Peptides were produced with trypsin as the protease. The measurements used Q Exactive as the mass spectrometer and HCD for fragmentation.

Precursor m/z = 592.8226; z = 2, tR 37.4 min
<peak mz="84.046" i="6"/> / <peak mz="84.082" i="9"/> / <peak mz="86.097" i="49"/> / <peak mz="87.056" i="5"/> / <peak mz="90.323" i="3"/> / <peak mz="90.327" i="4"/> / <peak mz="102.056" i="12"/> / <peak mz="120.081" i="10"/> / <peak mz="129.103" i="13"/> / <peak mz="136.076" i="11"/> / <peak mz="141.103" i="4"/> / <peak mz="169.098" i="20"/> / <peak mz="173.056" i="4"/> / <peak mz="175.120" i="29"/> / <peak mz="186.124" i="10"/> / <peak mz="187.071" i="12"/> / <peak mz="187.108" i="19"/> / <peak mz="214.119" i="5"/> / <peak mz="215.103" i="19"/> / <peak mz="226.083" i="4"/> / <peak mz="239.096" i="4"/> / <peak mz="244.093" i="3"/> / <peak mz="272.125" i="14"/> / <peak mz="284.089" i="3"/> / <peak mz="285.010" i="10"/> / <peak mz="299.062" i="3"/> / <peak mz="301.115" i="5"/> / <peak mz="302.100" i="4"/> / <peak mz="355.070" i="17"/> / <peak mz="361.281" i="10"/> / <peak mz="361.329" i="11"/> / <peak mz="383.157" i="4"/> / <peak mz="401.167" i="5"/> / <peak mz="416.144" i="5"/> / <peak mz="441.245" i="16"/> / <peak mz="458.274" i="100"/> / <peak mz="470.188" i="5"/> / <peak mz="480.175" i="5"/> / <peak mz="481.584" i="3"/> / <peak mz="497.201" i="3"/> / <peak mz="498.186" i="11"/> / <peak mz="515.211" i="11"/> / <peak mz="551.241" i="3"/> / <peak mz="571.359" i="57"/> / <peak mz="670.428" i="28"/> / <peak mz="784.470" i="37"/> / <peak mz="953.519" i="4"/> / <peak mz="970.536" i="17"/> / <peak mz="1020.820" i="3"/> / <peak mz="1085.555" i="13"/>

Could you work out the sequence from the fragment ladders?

Converting the precursor at m/z 592.8226 (2+) to neutral mass gives 1183.631 Da.

The y-ion series, read from the C-terminus, with a start of 19.018 (water plus a proton):
y1 175.120: +156.102 = R
y ion 458.274: +283.154 = unidentified residues
y ion 571.359: +113.085 = L/I
y ion 670.428: +99.069 = V
y ion 784.470: +114.042 = N
y ion 970.536: +186.066 = a mass that would fit W, or A + D, or E + G
y ion 1085.555: +115.019 = D
What is left from the last y ion to MH+: 99.08 = V

The b-ion series, read from the N-terminus, with a start of 1.007 (one proton):
b2 215.103: +214.096 = a mass that would fit D + V
b3 272.125: +57.022 = G
b4 401.167: +129.042 = E
b5 515.211: +114.044 = N

Partial sequence: VDGENVL<gap 283.154>R. L is written for L/I.

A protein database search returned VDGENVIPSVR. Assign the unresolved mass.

283.154: PSV, 283.153 by calculation
Its calculated mass is 1183.620 Da, and the precursor gives 1183.631.

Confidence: 99%
Fragment annotation:
84.05,imm(E-H2O)
86.10,imm(L/I)
87.06,imm(N)
102.06,imm(E)
173.06,internal-DG
175.12,y1
186.12,internal-NV-CO
187.07,internal-GE
187.11,a2
214.12,internal-NV
215.10,b2
226.08,internal-EN-H2O
244.09,internal-EN
272.13,b3
284.09,internal-DGE-H2O
301.12,internal-GEN
302.10,internal-DGE
383.16,b4-H2O
401.17,b4
416.14,internal-DGEN
441.25,y4-NH3
458.27,y4
497.20,b5-H2O
498.19,b5-NH3
515.21,b5
571.36,y5
670.43,y6
784.47,y7
970.54,y9
1085.56,y10